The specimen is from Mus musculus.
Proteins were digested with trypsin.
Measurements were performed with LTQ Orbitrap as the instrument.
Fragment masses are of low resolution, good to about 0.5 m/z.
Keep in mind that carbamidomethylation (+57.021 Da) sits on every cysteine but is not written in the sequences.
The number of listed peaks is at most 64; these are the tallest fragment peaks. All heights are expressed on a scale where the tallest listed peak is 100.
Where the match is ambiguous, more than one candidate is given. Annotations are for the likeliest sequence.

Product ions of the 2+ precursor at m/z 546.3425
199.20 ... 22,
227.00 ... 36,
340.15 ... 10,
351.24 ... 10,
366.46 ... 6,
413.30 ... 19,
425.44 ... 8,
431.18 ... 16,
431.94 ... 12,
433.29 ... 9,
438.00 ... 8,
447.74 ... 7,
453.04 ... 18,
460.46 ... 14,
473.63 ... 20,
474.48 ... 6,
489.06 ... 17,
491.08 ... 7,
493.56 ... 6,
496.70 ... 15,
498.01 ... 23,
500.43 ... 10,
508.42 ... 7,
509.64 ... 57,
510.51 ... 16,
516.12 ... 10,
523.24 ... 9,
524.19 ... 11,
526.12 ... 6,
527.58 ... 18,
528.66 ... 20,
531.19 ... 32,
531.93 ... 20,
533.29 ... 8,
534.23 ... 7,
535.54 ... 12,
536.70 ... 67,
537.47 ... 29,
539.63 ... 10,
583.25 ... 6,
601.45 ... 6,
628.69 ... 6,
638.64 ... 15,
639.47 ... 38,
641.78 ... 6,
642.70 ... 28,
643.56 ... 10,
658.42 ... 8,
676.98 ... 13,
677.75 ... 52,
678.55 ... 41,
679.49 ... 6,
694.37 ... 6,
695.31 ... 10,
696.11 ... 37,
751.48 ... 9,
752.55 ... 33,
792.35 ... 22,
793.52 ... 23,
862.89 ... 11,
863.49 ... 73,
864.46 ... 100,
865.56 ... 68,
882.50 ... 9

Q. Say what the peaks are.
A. y4 366.46; y8 752.55; y9 +I 865.56; y9++ 433.29; b3 +ILI 340.15; b9 882.50; a2 199.20; a4 425.44; b2 or y5++ 227.00; y7 or b6 639.47

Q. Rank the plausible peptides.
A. ILIIGESGVGK(+6.02) (prob. 0.99)

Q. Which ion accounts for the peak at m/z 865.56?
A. The peak at m/z 865.56 comes from y9, that is, the last 9 residues (IIGESGVGK), charge 1+.

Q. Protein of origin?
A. Ras-related protein Rab-18 (Rab18, P35293), residues 11 to 21.

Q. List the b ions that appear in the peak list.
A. b3 and b9.

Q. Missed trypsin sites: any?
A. Zero.